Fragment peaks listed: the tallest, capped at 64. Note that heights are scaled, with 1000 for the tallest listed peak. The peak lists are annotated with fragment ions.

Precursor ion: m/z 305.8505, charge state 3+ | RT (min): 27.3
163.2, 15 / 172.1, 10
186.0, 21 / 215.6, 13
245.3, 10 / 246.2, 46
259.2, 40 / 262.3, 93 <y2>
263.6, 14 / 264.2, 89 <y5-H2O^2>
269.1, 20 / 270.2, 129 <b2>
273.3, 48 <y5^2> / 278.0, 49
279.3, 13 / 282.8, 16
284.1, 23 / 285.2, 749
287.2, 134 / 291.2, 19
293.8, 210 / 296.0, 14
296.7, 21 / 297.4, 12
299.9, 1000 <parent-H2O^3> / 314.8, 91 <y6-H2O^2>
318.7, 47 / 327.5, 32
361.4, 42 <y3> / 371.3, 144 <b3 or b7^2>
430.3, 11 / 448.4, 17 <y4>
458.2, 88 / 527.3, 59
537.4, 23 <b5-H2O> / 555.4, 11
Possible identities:
1. RLTPSVSR | 99%
Mods: none | Formula: C38H70N14O12 | Intensity explained: 50% | Bonds covered: 5 of 7 | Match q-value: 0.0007 | Protein match: Major ampullate spidroin 3C variant 1 (MaSp3C1, A0A8X6USJ2) | Position in protein: 2587-2594 | Organism: Nephila pilipes | Observed mass: 914.530 Da

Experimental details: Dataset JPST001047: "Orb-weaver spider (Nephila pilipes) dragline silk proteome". The sample is from Nephila pilipes. Recorded for this sample: material: dragline silk. Proteolytic enzyme: trypsin. Acquisition was done on LTQ Orbitrap. Fragment m/z values are accurate only to about 0.5.